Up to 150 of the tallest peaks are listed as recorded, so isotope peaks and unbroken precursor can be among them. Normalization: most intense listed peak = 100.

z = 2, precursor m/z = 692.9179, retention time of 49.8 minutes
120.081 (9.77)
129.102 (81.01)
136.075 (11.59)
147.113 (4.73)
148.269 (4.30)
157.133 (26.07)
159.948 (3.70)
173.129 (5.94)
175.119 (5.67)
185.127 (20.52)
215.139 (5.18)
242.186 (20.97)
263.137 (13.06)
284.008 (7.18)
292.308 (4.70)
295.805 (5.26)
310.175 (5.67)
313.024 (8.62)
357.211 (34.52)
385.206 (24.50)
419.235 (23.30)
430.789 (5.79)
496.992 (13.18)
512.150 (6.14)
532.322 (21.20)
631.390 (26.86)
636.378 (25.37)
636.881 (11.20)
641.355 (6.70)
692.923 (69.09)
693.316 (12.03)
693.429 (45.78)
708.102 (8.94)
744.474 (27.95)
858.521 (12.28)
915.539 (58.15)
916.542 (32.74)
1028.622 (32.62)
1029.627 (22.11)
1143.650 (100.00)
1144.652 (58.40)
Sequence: LKDLGNLVLRPF [99%]
Mods: none
Formula: C65H109N17O16
Theoretical neutral mass: 1383.8238 Da
Explained intensity: 58%
Backbone bonds with an ion: 10 of 11
Protein: Tetratricopeptide repeat protein 1 (TTC1, Q99614)
Location: 251-262
Measured neutral mass: 1383.821 Da
Residues the ladder does not order: P11-F12
Ions assigned: y10 1143.650; y10 iso1 1144.652; y8 915.539; b3 357.211; y8 iso1 916.542; y9 1028.622; y6 744.474; y5 631.390; y11++ 636.378; y3 419.235; y9 iso1 1029.627; y4 532.322; b2 242.186; y2 263.137; y7 858.521; y11++ iso1 636.881; imm(F) 120.081; b6 641.355

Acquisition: The sample was sourced from Homo sapiens. Fragmentation type: HCD.